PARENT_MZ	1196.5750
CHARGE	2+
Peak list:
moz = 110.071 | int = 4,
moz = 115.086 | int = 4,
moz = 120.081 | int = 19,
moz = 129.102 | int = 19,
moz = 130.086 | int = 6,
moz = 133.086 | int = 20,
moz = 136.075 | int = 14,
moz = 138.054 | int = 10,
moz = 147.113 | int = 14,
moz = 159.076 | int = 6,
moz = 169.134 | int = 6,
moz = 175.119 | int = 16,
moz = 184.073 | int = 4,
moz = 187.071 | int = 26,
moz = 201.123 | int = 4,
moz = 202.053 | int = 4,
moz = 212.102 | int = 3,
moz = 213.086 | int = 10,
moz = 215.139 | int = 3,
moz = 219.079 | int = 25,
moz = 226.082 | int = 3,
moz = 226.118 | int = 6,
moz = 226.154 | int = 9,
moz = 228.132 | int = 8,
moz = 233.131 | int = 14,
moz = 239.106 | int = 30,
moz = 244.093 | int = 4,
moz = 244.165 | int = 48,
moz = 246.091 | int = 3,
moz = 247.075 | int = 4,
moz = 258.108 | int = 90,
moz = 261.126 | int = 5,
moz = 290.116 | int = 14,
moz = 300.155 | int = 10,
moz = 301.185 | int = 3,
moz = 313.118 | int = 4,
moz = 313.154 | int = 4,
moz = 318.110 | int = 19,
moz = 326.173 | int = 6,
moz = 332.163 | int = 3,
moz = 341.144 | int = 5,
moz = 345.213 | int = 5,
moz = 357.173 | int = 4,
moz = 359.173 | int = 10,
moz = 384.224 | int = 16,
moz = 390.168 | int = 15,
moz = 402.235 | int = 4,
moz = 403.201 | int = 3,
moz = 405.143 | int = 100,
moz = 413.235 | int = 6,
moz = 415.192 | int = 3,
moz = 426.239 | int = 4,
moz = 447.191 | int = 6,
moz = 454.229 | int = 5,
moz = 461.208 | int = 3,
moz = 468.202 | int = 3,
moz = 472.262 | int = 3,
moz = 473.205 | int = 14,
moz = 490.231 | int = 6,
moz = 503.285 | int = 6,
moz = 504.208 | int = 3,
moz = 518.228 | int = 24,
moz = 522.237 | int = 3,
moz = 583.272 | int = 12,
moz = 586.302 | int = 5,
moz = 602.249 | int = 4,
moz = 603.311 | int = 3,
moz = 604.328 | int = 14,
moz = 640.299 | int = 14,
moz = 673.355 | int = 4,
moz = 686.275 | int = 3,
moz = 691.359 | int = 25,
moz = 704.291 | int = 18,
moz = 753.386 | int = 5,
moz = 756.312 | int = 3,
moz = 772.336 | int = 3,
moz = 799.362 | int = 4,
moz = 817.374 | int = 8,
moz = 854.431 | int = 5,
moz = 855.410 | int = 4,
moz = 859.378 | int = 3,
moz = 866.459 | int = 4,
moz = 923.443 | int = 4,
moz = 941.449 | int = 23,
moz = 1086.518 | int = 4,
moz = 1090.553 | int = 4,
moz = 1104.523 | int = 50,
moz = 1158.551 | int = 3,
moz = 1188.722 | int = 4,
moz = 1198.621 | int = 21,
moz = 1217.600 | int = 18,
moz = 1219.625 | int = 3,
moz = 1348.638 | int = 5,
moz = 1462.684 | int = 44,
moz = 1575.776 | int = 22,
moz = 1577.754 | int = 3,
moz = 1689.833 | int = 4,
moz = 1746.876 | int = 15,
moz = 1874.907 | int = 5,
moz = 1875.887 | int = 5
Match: DAAM[+15.9949]IEGLINMIYSYSTTGTPK
Match probability: 99%
Modifications: oxidation on M4; Calculated mass: 2391.1338 Da; Precursor mass error: +0.7 ppm; Bond coverage: 19 of 21; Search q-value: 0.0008; Residues the ladder does not order: D1-A2, E6-G7
Ion assignments: 405.14 is b4, 258.11 is b3, 1104.52 is y10, 244.17 is y2, 1462.68 is y13, 187.07 is b2, 219.08 is internal-AM[+15.9949], 691.36 is y7, 518.23 is b5, 941.45 is y9, 1575.78 is y14, 129.10 is y1-H2O, 1217.60 is y11, 704.29 is b7, 384.22 is y4-H2O, 390.17 is internal-M[+15.9949]IE, 604.33 is y6, 136.08 is imm. Y, 233.13 is internal-M[+15.9949]I-CO, 290.12 is internal-AAM[+15.9949], 147.11 is y1, 583.27 is b6-CH4SO, 359.17 is internal-INM, 300.16 is internal-IEG, 226.15 is y2-H2O, 817.37 is b8, 228.13 is internal-IN, 503.29 is y5, 490.23 is a5, 159.08 is a2, 447.19 is internal-M[+15.9949]IEG, 130.09 is y1-NH3, 454.23 is b5-CH4SO, 261.13 is internal-M[+15.9949]I, 345.21 is y3, 1348.64 is y12, 1874.91 is y17, 341.14 is b4-CH4SO, 854.43 is y8, 357.17 is internal-TGTP, 866.46 is b9-CH4SO, 923.44 is y9-H2O, 799.36 is b8-H2O, 402.24 is y4, 673.36 is y7-H2O, 1086.52 is y10-H2O, 686.28 is b7-H2O, 403.20 is internal-AAM[+15.9949]I, 461.21 is internal-AM[+15.9949]IE, 522.24 is internal-NMIY, 246.09 is internal-NM, 332.16 is internal-AM[+15.9949]I

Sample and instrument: Organisms in this study: Spodoptera frugiperda and Trichoplusia ni. Sample conditions: strain: Sf21; material: cells; extract: tryptic peptides, high pH reversed-phase prefractionated; method: MaxQuant Andromeda peak list, HCD FTMS. Digest: trypsin. Fragment peaks have been charge-reduced to 1+ wherever their charge could be determined.